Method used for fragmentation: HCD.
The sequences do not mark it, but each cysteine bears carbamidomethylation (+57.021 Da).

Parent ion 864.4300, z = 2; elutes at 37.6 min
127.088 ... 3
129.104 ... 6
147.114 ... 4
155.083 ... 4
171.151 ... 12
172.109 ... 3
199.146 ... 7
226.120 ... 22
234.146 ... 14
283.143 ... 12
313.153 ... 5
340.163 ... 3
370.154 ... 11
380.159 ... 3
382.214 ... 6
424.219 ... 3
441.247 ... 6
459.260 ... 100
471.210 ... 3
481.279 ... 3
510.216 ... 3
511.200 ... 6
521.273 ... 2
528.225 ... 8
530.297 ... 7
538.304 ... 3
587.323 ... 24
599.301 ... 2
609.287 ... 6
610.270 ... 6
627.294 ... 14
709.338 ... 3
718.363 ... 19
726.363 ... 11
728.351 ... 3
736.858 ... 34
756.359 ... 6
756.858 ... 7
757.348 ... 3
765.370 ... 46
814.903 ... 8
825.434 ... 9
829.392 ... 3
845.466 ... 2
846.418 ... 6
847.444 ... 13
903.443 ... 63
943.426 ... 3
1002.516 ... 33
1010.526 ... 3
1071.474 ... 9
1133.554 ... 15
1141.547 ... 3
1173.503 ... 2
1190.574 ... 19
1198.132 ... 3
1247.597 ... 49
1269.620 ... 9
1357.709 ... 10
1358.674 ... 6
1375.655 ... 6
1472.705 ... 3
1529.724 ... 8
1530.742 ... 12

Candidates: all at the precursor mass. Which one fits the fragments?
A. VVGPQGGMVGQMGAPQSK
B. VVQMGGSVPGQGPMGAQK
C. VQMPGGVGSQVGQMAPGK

Option A.

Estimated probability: 99%
Peak assignments: 127.088 internal GP-CO | 129.104 y1-H2O | 147.114 y1 | 155.083 internal GP | 171.151 a2 | 199.146 b2 | 226.120 internal PQ | 234.146 y2 | 283.143 internal GPQ | 313.153 internal PQS | 340.163 internal GPQG | 382.214 internal VGPQ | 441.247 y4-H2O | 459.260 y4 | 481.279 b5 | 521.273 b6-NH3 | 530.297 y5 | 538.304 b6 | 587.323 y6 | 709.338 b8-NH3 | 718.363 y7 | 726.363 b8 | 728.351 y15-NH3++ | 736.858 y15++ | 756.359 y16-H2O++ | 756.858 y16-NH3++ | 765.370 y16++ | 814.903 y17++ | 825.434 b9 | 829.392 y8-NH3 | 846.418 y8 | 903.443 y9 | 1002.516 y10 | 1133.554 y11 | 1141.547 b12 | 1190.574 y12 | 1247.597 y13 | 1269.620 b14 | 1375.655 y14 | 1472.705 y15 | 1529.724 y16